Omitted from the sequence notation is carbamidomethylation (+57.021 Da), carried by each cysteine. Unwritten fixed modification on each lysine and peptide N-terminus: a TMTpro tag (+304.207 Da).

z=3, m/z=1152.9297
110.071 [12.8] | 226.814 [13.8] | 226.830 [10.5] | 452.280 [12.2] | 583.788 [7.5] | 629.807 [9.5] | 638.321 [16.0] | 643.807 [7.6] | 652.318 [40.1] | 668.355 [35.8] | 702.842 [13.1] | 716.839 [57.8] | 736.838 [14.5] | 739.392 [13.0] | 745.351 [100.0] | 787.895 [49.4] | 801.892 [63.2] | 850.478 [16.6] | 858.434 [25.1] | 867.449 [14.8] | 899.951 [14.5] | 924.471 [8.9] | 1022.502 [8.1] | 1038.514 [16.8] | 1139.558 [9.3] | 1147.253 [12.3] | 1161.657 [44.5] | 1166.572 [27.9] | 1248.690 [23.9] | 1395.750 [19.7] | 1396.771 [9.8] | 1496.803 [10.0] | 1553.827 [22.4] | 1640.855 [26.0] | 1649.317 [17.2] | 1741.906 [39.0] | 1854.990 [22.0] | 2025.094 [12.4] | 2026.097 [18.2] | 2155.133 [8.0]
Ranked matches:
1. FTDAQGNQHEGIITSGTFSPTLGYSIALAR 0.99
Modifications: only the fixed ones | Calculated monoisotopic mass: 3455.7646 Da | Share of listed intensity explained: 83% | Bonds covered: 19 of 29 | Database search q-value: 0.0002 | Stretches of unproven order: T2-D3, P20-L22, G23-R30
Fragment annotation:
y8 850.478
y11 1161.657
y12 1248.690
y13 1395.750
y14 1496.803
y15 1553.827
y16 1640.855
y17 1741.906
y18 1854.990
y20 2025.094
b1 452.280
b3 668.355
b4 739.392
b5 867.449
b6 924.471
b7 1038.514
b8 1166.572
b9^2 652.318
b10^2 716.839
b11^2 745.351
b12^2 801.892
b13^2 858.434
b9-NH3^2 643.807
b11-NH3^2 736.838
b14-H2O^2 899.951
b17-H2O^2 1022.502
b19-H2O^2 1139.558
precursor-NH3^3 1147.253
H immonium 110.071
y20+i 2026.097

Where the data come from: The peptides come from proteins digested with trypsin. Which instrument? Orbitrap Fusion Lumos.